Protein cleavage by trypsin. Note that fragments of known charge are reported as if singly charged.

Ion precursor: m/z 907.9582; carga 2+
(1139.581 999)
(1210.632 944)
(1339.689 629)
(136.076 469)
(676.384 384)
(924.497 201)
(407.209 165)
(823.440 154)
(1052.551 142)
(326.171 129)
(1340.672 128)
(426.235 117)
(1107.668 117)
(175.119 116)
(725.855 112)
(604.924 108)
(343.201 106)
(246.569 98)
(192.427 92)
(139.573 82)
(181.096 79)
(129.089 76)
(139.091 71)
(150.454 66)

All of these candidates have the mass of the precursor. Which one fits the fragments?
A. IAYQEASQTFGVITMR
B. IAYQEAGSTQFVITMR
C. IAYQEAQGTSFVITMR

A, sequence IAYQEASQTFGVITMR. Match counts for b and y ions: 9 for A, 5 for B and 5 for C.

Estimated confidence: almost certain
Fragment matches: y1+ 175.119, y3+ 407.209, y6+ 676.384, y7+ 823.440, y8+ 924.497, y9+ 1052.551, y10+ 1139.581, y11+ 1210.632, y12+ 1339.689, y13-NH3++ 725.855, immonium Y 136.076